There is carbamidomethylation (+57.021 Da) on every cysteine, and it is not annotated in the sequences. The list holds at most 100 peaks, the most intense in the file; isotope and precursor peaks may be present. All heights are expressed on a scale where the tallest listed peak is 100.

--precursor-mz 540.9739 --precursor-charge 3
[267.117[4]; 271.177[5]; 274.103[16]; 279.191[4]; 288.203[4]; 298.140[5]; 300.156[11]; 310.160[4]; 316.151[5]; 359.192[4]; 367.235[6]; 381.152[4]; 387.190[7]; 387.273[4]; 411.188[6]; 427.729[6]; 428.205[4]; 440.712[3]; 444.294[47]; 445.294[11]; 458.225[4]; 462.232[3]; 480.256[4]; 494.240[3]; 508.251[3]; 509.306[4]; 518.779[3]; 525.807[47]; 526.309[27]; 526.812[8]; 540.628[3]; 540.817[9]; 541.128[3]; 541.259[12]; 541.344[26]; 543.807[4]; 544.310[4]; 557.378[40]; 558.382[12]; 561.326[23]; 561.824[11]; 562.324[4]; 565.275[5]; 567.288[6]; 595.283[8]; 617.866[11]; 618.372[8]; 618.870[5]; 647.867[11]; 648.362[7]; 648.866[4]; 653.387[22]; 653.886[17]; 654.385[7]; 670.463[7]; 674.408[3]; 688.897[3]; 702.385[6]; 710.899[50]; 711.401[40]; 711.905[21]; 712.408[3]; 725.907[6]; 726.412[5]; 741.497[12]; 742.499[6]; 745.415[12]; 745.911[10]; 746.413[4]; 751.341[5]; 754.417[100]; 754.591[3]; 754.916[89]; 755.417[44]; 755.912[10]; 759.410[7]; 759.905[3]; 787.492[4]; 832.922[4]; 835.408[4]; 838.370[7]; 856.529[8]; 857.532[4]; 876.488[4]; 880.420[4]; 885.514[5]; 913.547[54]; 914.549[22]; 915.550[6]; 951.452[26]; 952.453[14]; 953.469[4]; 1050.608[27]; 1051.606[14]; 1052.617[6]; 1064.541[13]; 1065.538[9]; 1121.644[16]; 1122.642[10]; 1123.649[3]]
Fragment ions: y2 = 288.203, y3 = 387.273, y4 = 444.294, y5 = 557.378, y5 2+ = 279.191, y6 = 670.463, y7 = 741.497, y8 = 856.529, y9 = 913.547, y10 = 1050.608, y10 2+ = 525.807, y11 = 1121.644, y11 2+ = 561.326, y12 2+ = 617.866, y13 2+ = 653.387, y14 2+ = 710.899, y15 2+ = 754.417, b3 = 316.151, b4 = 387.190, b9 = 880.420, b9 2+ = 440.712, b10 = 951.452, b11 = 1064.541, y2-NH3 = 271.177, y14-NH3 2+ = 702.385, y15-H2O 2+ = 745.415, b3-H2O = 298.140, a4 = 359.192, internal SDA = 274.103, internal DAL = 300.156, internal AHGD = 381.152, y4 isotope = 445.294, y10 2+ isotope = 526.309, y10 2+ 2nd isotope = 526.812, y5 isotope = 558.382, y11 2+ isotope = 561.824, y11 2+ 2nd isotope = 562.324, y12 2+ isotope = 618.372, y12 2+ 2nd isotope = 618.870, y13 2+ isotope = 653.886, y13 2+ 2nd isotope = 654.385, y14 2+ isotope = 711.401, y14 2+ 2nd isotope = 711.905, y14 2+ 3rd isotope = 712.408, y7 isotope = 742.499, y15-H2O 2+ isotope = 745.911, y15-H2O 2+ 2nd isotope = 746.413, y15 2+ isotope = 754.916, y15 2+ 2nd isotope = 755.417, y15 2+ 3rd isotope = 755.912, y8 isotope = 857.532, y9 isotope = 914.549, y9 2nd isotope = 915.550, b10 isotope = 952.453, y10 isotope = 1051.606, y10 2nd isotope = 1052.617, b11 isotope = 1065.538, y11 isotope = 1122.642, y11 2nd isotope = 1123.649
Suggested sequence: LSDALAHGDAILGVIR
Conf.: almost certain, 99%
Elemental formula: C71H121N21O22
Theoretical neutral mass: 1619.8995 Da
Precursor mass error: +0.2 ppm
Matched intensity: 82%
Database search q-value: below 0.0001
Protein's organism: Myxococcus xanthus
Measured neutral mass: 1619.900 Da
Stretches of unproven order: I15-R16

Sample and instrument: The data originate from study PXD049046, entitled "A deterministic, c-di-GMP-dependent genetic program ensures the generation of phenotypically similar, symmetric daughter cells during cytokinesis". Taxonomy: Myxococcus xanthus. Experimental condition: material: cells; treatment: biotin 100 µM and cephalexin 35 µg/ml; time: 4 h; medium: 1% CTT liquid medium; extract: streptavidin enrichment of biotinylated proteins, on-bead tryptic digest. The digesting enzyme was trypsin. Spectra were acquired by HCD fragmentation; the instrument was Orbitrap Exploris 480.